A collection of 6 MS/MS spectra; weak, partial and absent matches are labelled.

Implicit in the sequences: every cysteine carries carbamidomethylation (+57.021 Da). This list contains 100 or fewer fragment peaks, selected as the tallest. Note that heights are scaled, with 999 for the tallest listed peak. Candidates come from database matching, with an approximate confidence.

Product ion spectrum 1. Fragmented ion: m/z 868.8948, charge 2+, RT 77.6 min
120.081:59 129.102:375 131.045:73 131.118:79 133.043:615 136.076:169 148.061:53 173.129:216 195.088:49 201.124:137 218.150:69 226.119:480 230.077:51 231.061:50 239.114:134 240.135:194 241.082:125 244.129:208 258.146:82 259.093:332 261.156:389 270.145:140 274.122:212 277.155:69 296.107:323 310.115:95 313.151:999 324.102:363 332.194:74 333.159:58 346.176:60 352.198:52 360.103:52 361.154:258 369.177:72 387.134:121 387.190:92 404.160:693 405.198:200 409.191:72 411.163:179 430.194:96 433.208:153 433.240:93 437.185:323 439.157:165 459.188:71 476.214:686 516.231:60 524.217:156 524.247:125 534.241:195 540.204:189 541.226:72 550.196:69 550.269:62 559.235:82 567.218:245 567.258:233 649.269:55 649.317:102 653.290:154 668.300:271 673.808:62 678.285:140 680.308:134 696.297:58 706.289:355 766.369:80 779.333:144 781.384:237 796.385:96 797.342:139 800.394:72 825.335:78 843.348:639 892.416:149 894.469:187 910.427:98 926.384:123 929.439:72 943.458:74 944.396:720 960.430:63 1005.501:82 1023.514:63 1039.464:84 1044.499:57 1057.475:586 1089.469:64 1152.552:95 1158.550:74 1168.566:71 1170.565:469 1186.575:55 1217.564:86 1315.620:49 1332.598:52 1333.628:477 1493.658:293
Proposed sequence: [+43.0058]-SLCYIITHGDEKEE
Certainty: near certain
PTMs: carbamylation on the N-terminus | Theoretical neutral mass: 1735.7723 Da | Species: Homo sapiens
Fragment ions: 148.061 [y1]; 405.198 [y3]; 534.241 [y4]; 649.269 [y5]; 706.289 [y6]; 843.348 [y7]; 944.396 [y8]; 1057.475 [y9]; 1170.565 [y10]; 1333.628 [y11]; 1493.658 [y12]; 131.045 [b1]; 244.129 [b2]; 404.160 [b3]; 567.218 [b4]; 680.308 [b5]; 1332.598 [b11]; 259.093 [y2-H2O]; 387.190 [y3-H2O]; 516.231 [y4-H2O]; 825.335 [y7-H2O]; 926.384 [y8-H2O]; 1039.464 [y9-H2O]; 1152.552 [y10-H2O]; 1315.620 [y11-H2O]; 226.119 [b2-H2O]; 310.115 [int(HGD)]; 352.198 [int(ITH)]; 411.163 [int(THGD)]; 430.194 [int(GDEK)]; 437.185 [int(LCY)]; 439.157 [int(HGDE)]; 550.269 [int(LCYI)]; 133.043 [imm C(cam)]; 136.076 [imm Y]

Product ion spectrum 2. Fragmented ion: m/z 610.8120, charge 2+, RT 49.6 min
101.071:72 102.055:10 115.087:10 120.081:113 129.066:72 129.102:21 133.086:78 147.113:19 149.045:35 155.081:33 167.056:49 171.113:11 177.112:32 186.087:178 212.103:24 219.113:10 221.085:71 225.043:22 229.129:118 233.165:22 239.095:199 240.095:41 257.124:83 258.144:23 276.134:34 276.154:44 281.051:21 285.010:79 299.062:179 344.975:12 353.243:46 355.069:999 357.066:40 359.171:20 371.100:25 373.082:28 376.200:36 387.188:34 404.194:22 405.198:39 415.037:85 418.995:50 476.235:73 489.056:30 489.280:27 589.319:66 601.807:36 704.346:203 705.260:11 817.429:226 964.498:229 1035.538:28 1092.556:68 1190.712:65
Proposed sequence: GAGAFLDIAEEK
Certainty: near certain
PTMs: none | Theoretical neutral mass: 1219.6085 Da | Species: Homo sapiens
Fragment ions: 147.113 [y1]; 276.154 [y2]; 405.198 [y3]; 476.235 [y4]; 589.319 [y5]; 704.346 [y6]; 817.429 [y7]; 964.498 [y8]; 1035.538 [y9]; 1092.556 [y10]; 129.066 [b2]; 186.087 [b3]; 257.124 [b4]; 404.194 [b5]; 129.102 [y1-H2O]; 258.144 [y2-H2O]; 387.188 [y3-H2O]; 101.071 [a2]; 229.129 [a4]; 376.200 [a5]; 601.807 [parent-H2O++]; 276.134 [int(GAF)]; 102.055 [imm E]; 120.081 [imm F]

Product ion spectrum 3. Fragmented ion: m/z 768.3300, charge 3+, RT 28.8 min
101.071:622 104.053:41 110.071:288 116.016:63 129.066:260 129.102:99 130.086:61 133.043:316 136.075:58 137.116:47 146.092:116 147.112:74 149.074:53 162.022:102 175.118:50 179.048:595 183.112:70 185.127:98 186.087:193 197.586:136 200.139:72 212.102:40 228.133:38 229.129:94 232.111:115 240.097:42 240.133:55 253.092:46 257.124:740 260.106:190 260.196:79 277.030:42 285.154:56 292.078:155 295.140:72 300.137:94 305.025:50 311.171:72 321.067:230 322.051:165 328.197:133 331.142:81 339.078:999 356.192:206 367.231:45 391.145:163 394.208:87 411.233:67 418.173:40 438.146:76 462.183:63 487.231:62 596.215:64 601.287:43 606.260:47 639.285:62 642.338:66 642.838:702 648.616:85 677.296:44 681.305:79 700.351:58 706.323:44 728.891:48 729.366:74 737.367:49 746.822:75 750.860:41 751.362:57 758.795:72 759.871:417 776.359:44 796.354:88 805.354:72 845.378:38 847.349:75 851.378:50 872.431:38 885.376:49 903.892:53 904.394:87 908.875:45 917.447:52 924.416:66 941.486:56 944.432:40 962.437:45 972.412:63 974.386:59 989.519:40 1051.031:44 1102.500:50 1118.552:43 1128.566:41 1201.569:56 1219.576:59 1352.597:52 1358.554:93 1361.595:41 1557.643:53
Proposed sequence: AGQVMCVAQGSGHTHSVGTVCC
Certainty: very likely
PTMs: only the fixed ones | Theoretical neutral mass: 2301.9711 Da | Species: Homo sapiens
Fragment ions: 179.048 [y1]; 339.078 [y2]; 438.146 [y3]; 596.215 [y5]; 1358.554 [y13]; 1557.643 [y15]; 908.875 [y17++]; 129.066 [b2]; 257.124 [b3]; 356.192 [b4]; 487.231 [b5]; 321.067 [y2-H2O]; 240.097 [b3-NH3]; 845.378 [b17-H2O++]; 924.416 [b19-H2O++]; 101.071 [a2]; 229.129 [a3]; 328.197 [a4]; 285.154 [int(GQV)]; 331.142 [int(CVA)]; 391.145 [int(VMC)]; 418.173 [int(GTVC)]; 462.183 [int(MCVA)]; 104.053 [imm M]; 110.071 [imm H]; 133.043 [imm C(cam)]

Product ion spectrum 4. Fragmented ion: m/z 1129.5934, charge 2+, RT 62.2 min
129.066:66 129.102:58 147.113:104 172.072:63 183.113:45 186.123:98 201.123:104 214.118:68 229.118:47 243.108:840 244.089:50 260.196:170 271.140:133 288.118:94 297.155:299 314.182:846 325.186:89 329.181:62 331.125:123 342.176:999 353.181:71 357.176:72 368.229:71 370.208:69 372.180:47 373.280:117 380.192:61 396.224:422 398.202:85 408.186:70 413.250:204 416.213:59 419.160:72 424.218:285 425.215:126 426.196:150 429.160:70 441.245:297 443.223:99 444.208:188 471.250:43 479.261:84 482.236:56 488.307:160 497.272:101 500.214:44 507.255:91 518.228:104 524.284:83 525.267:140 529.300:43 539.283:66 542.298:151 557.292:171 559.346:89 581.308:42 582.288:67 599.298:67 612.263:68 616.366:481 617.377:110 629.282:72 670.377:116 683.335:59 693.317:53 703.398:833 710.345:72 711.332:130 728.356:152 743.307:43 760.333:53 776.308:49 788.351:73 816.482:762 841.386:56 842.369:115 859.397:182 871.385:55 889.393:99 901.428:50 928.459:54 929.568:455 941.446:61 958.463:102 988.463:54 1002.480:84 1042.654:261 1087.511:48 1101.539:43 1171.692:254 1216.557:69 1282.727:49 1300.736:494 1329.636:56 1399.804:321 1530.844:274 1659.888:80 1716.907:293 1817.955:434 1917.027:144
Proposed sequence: AGNVVTGEMVEELILSGADIIK
Certainty: very likely
PTMs: none | Theoretical neutral mass: 2257.1875 Da
Fragment ions: 147.113 [y1]; 260.196 [y2]; 373.280 [y3]; 488.307 [y4]; 559.346 [y5]; 616.366 [y6]; 703.398 [y7]; 816.482 [y8]; 929.568 [y9]; 1042.654 [y10]; 1171.692 [y11]; 1300.736 [y12]; 1399.804 [y13]; 1530.844 [y14]; 1659.888 [y15]; 1716.907 [y16]; 1817.955 [y17]; 1917.027 [y18]; 129.066 [b2]; 243.108 [b3]; 342.176 [b4]; 441.245 [b5]; 542.298 [b6]; 728.356 [b8]; 859.397 [b9]; 958.463 [b10]; 1087.511 [b11]; 1216.557 [b12]; 1329.636 [b13]; 129.102 [y1-H2O]; 1282.727 [y12-H2O]; 424.218 [b5-NH3]; 524.284 [b6-H2O]; 525.267 [b6-NH3]; 581.308 [b7-H2O]; 582.288 [b7-NH3]; 710.345 [b8-H2O]; 711.332 [b8-NH3]; 841.386 [b9-H2O]; 842.369 [b9-NH3]; 941.446 [b10-NH3]; 314.182 [a4]; 413.250 [a5]; 172.072 [int(GN)]; 183.113 [int(VT-H2O)]; 186.123 [int(NV-CO)]; 201.123 [int(VT)]; 214.118 [int(NV)]; 229.118 [int(VE)]; 271.140 [int(GNV)]; 288.118 [int(TGE)]; 329.181 [int(LSGA)]; 331.125 [int(SGAD)]; 357.176 [int(GADI)]; 370.208 [int(GNVV)]; 419.160 [int(TGEM)]

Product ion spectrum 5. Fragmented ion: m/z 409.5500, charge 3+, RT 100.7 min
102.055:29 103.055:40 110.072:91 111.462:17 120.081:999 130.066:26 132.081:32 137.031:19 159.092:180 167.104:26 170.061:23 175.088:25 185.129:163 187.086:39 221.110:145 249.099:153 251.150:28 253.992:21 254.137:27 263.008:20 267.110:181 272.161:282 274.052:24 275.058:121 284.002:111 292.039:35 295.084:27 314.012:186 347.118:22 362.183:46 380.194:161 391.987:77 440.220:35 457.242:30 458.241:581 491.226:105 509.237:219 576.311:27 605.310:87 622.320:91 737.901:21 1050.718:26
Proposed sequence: TFIQN[+0.9840]IEIFT
Certainty: long shot
Runners-up: TFIQ[+0.9840]NIEIFT - long shot; TFIQNIEIFT via the M+1 peak - long shot
Fragment ions, assuming the first: 102.055 [y1-H2O]; 120.081 [imm F]

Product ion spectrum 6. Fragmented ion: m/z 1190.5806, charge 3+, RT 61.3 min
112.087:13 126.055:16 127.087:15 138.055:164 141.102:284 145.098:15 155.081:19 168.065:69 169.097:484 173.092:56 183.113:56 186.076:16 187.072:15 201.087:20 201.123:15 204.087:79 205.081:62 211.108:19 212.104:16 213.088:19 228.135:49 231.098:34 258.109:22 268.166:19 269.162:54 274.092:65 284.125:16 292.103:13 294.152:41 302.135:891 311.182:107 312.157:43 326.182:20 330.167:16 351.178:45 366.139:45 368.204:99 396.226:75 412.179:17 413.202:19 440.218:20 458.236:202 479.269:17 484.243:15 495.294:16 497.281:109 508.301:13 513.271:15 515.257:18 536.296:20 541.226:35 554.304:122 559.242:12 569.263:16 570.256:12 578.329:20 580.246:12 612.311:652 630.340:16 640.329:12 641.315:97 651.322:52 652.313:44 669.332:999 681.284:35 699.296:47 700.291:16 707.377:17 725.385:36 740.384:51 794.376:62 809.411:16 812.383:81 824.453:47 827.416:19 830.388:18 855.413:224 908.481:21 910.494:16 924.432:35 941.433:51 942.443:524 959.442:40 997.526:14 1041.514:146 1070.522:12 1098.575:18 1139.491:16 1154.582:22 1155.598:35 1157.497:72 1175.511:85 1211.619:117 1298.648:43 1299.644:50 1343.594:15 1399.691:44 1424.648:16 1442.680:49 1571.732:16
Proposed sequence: TAAEGEGTLESEPAVQVTEVTATSGLVSWGPGRPAD
Certainty: near certain
PTMs: none | Theoretical neutral mass: 3568.7169 Da | Species: Homo sapiens
Fragment ions: 205.081 [y2]; 302.135 [y3]; 458.236 [y4]; 515.257 [y5]; 612.311 [y6]; 669.332 [y7]; 855.413 [y8]; 942.443 [y9]; 1041.514 [y10]; 1154.582 [y11]; 1211.619 [y12]; 1298.648 [y13]; 1399.691 [y14]; 173.092 [b2]; 559.242 [b6]; 830.388 [b9]; 959.442 [b10]; 1175.511 [b12]; 1343.594 [b14]; 1442.680 [b15]; 187.072 [y2-H2O]; 284.125 [y3-H2O]; 651.322 [y7-H2O]; 652.313 [y7-NH3]; 924.432 [y9-H2O]; 641.315 [y13-NH3++]; 827.416 [y17-NH3++]; 155.081 [b2-H2O]; 412.179 [b5-H2O]; 541.226 [b6-H2O]; 699.296 [b8-H2O]; 812.383 [b9-H2O]; 941.433 [b10-H2O]; 1157.497 [b12-H2O]; 1424.648 [b15-H2O]; 145.098 [a2]; 141.102 [int(PA-CO)]; 169.097 [int(PA)]; 183.113 [int(VT-H2O)]; 201.087 [int(AE)]; 201.123 [int(VT)]; 212.104 [int(GPG)]; 213.088 [int(TE-H2O)]; 228.135 [int(VQ)]; 231.098 [int(TE)]; 258.109 [int(AEG)]; 268.166 [int(PAV)]; 311.182 [int(PGR)]; 312.157 [int(LES-H2O)]; 330.167 [int(LES)]; 368.204 [int(GPGR)]; 396.226 [int(PAVQ)]; 495.294 [int(PAVQV)]; 112.087 [imm R-NH3]; 1299.644 [y13 13C]

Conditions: The sample was obtained from Homo sapiens. The fragments were produced by HCD.